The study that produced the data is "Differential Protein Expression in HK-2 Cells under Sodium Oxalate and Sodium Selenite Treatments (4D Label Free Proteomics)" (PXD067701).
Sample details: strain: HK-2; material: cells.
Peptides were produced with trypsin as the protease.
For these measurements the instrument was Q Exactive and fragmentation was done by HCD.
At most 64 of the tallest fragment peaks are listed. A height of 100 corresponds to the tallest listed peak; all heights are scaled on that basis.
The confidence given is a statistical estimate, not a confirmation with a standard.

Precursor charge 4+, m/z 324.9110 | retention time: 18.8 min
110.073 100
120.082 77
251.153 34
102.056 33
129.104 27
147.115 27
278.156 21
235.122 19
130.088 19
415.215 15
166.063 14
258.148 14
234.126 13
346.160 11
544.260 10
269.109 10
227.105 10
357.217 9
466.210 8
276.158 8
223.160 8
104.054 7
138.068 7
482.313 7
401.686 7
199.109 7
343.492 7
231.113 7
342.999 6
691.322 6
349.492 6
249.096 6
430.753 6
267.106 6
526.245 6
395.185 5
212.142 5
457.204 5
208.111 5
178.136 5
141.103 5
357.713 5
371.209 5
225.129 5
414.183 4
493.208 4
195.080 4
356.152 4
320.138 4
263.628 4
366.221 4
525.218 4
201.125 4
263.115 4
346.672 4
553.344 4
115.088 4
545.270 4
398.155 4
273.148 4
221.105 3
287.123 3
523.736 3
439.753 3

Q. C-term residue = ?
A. K (lysine).

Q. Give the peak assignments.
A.
147.115 → y1 +K
278.156 → y2 +M
415.215 → y3 +H
208.111 → y3^2
544.260 → y4 +E
691.322 → y5 +F
346.160 → y5^2
231.113 → y5^3
523.736 → y8^2 +PEE
349.492 → y8^3
395.185 → y9^3 +H
251.153 → b2 +LH
129.104 → y1-18
130.088 → y1-17
526.245 → y4-18
263.628 → y4-18^2
401.686 → y6-18^2
466.210 → y7-18^2
223.160 → a2
199.109 → int PE-28
227.105 → int PE
235.122 → int HP
269.109 → int HM
493.208 → int HPEE
102.056 → Imm-E
104.054 → Imm-M
110.073 → Imm-H
120.082 → Imm-F

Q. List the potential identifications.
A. LHPEEFEHMK
Certainty: firm

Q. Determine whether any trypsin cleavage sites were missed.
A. Missed sites: 0.

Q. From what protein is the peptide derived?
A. Reticulocalbin-1 (RCN1, Q15293), residues 195 to 204.

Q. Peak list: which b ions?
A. b2.